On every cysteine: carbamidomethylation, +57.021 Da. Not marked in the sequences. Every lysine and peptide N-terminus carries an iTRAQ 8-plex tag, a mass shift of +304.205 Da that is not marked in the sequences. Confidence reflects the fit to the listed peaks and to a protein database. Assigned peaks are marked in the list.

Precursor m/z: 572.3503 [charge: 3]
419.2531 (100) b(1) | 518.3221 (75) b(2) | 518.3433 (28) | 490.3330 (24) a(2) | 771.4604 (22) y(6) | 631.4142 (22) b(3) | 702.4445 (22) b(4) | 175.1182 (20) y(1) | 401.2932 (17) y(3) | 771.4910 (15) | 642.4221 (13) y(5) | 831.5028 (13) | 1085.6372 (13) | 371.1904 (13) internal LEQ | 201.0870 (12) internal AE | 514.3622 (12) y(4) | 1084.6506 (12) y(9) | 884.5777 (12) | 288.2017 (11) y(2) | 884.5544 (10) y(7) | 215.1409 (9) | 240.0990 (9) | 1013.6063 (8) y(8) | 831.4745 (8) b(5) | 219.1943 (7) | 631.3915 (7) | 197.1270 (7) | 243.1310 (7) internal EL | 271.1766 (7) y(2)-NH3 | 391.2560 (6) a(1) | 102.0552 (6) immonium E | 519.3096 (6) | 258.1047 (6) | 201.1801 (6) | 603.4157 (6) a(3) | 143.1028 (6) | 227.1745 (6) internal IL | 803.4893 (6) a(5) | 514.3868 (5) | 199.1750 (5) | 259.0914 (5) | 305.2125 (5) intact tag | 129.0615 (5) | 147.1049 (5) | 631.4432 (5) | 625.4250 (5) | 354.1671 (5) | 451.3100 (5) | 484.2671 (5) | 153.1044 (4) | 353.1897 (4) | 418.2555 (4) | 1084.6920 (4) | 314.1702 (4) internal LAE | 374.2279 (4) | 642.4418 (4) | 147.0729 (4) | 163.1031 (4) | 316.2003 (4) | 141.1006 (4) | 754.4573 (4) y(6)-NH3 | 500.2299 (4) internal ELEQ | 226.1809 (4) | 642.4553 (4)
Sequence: NVLAELEQILIR
Conf.: secure
Modifications: only the fixed ones
Formula: C70[13C]7H135N20[15N]O22
Calculated monoisotopic mass: 1714.0296 Da
Precursor mass error: -0.3 ppm
Matched intensity: 66%
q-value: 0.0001

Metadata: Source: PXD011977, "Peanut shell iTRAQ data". Source organism: Arachis hypogaea. Recorded for this sample: run type: fraction series; material: shell; extract: high-pH reversed-phase peptide fraction; itraq channels: mixed treatment conditions. Digestion: trypsin. Mass spectrometer used: TripleTOF 5600.